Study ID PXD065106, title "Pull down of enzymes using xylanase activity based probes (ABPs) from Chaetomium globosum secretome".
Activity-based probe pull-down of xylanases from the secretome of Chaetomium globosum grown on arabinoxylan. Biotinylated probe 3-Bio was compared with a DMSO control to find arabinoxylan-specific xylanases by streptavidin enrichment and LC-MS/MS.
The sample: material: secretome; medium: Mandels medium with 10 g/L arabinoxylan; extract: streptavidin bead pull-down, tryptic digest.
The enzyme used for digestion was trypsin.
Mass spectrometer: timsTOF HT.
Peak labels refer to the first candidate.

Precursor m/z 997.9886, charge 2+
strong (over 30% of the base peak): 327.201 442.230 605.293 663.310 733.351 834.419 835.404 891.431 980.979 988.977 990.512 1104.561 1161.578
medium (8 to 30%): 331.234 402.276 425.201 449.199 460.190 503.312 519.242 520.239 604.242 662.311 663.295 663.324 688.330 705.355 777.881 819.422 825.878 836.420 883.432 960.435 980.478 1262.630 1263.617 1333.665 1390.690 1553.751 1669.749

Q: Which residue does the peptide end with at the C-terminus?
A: Lysine, K.

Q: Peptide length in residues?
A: Length: 20 residues.

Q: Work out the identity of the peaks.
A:
y3 +AIK: 331.234
y4 +A: 402.276
y5 +T: 503.312
y8 +TDD: 834.419
y10 +GV: 990.512
y11 +N: 1104.561
y12 +G: 1161.578
y13 +T: 1262.630
y14 +A: 1333.665
y15 +G: 1390.690
y16 +Y: 1553.751
b3 +NVL: 327.201
b4 +D: 442.230
b5 +Y: 605.293
b6 +G: 662.311
b7 +A: 733.351
b9 +TG: 891.431
y17-18^2+: 825.878
b4-17: 425.201
a7: 705.355
parent-18^2+: 988.977

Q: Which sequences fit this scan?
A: NVLDYGATGNGVTDDTAAIK
Certainty: 99%
Alternative assignments: none

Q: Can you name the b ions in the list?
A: b3, b4, b5, b6, b7 and b9.

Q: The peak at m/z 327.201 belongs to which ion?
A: It is b3 at m/z 327.201: the first 3 residues (NVL), charge 1+.

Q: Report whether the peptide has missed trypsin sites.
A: No.

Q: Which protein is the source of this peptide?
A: Rhamnogalacturonase A/B/Epimerase-like pectate lyase domain-containing protein (CHGG_00746, Q2HGA8), residues 595 to 614 (other genes whose proteins hold it: 1).